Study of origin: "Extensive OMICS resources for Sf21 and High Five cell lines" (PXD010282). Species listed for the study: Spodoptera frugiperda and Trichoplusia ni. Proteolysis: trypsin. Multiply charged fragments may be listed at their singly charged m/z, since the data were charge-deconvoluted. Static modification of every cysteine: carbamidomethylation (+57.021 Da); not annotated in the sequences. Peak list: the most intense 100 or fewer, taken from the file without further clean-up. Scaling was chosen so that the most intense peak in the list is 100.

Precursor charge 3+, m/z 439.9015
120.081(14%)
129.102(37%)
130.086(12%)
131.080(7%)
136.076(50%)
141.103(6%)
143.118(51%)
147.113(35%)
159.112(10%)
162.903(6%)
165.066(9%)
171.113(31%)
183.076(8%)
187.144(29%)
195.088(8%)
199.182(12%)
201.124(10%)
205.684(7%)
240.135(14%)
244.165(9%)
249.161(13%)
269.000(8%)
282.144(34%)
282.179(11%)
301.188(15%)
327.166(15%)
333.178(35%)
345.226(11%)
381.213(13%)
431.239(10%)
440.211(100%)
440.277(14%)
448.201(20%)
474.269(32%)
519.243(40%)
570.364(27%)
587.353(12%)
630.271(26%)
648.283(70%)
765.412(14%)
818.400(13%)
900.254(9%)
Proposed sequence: ILSSVGIEADGEK
How sure: 0.99
PTMs: none | Elemental formula: C56H96N14O22 | Bond coverage: 6 of 12 | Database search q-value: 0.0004 | Stretches of unproven order: I1-V5, G6-I7, G11-E12
What each peak is:
147.11	y_1
333.18	y_3
448.20	y_4
519.24	y_5
648.28	y_6
818.40	y_8
129.10	y_1-H2O
130.09	y_1-NH3
630.27	y_6-H2O
199.18	a_2